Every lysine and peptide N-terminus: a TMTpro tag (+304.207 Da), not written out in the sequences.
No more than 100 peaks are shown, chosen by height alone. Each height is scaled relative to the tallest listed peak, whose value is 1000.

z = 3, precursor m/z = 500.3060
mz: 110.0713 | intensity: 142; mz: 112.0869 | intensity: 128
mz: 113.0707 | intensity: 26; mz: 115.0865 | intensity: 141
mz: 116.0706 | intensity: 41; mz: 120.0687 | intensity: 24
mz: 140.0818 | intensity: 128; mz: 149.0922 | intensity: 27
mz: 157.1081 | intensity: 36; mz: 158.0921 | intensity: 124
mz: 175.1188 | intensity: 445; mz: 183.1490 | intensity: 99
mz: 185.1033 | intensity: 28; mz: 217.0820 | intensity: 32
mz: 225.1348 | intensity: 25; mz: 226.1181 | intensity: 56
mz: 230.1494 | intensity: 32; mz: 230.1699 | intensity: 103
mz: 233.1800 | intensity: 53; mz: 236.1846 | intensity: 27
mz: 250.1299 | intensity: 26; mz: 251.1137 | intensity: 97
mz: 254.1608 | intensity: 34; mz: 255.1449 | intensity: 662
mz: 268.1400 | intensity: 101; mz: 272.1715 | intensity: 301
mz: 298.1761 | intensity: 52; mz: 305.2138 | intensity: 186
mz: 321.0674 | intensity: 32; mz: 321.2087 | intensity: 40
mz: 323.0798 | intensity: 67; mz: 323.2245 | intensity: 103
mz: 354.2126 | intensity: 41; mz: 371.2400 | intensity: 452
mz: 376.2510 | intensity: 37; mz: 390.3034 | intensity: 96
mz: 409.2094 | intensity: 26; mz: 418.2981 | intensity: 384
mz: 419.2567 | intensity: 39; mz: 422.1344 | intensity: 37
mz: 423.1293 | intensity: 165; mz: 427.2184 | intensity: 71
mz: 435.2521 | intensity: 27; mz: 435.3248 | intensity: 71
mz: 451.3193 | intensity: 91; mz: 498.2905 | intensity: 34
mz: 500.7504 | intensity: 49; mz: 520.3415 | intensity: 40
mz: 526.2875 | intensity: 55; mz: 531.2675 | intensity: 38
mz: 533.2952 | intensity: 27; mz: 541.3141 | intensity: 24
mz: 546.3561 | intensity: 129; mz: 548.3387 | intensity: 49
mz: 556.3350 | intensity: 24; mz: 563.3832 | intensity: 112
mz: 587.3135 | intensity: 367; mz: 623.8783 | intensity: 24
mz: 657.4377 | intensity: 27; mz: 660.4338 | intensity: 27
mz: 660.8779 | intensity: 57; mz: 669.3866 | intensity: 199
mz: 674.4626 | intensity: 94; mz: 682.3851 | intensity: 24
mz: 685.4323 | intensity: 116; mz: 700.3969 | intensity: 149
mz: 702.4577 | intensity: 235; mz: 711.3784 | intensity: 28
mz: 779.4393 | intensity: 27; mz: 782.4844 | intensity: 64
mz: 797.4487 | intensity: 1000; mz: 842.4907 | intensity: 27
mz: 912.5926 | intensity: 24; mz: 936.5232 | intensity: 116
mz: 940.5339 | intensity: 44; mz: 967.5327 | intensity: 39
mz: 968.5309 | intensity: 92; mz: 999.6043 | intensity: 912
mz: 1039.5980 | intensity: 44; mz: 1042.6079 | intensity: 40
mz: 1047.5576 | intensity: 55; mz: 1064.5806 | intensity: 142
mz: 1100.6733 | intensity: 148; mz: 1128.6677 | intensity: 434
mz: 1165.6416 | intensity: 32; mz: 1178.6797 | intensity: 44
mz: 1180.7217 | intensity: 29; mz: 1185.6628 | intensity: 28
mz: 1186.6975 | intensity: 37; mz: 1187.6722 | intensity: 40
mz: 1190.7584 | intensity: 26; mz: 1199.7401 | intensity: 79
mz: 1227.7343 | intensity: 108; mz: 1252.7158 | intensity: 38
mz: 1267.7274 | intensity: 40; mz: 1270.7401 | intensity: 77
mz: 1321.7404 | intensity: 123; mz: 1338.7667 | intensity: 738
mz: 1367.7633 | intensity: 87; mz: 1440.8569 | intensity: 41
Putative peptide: LQRPLSEVPR
ID confidence: 0.99
PTMs: only the fixed ones
Formula: C60[13C]7H116N18[15N]2O18
Theoretical neutral mass: 1497.8952 Da
Precursor mass error: +0.6 ppm
Share of listed intensity explained: 55%
Protein match: Peroxisomal leader peptide-processing protease (Tysnd1, Q9DBA6)
Position in protein: 556-565
Organism: Mus musculus
Observed mass: 1497.896 Da
Order not fixed by the main ion series: S6-E7
Interpreted peaks: R-NH3 immonium = 112.09; y1-H2O = 157.11; y1-NH3 = 158.09; y1 = 175.12; SE internal = 217.08; y2-H2O = 254.16; y2-NH3 = 255.14; y2 = 272.17; PLS internal = 298.18; cleaved tag = 305.21; y3-NH3 = 354.21; y3 = 371.24; a1 = 390.30; b1 = 418.30; PLSE internal = 427.22; PLSEV internal = 526.29; y9(2+) = 541.31; b2 = 546.36; y5 = 587.31; a3 = 674.46; y6-H2O = 682.39; b3-NH3 = 685.43; y6 = 700.40; b3 = 702.46; y7-H2O = 779.44; b4-NH3 = 782.48; y7 = 797.45; b5 = 912.59; y8-NH3 = 936.52; y9-NH3 = 1064.58; a7 = 1100.67; b7 = 1128.67; a8 = 1199.74; b8 = 1227.73

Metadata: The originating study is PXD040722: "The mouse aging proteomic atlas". Origin (species): Mus musculus. Sample details: strain: C57BL/6J; genotype: wild type; mixed in run: ages 6, 15, 24 and 30 months. Protease for the digest: trypsin. The instrument in this experiment was Orbitrap Fusion Lumos.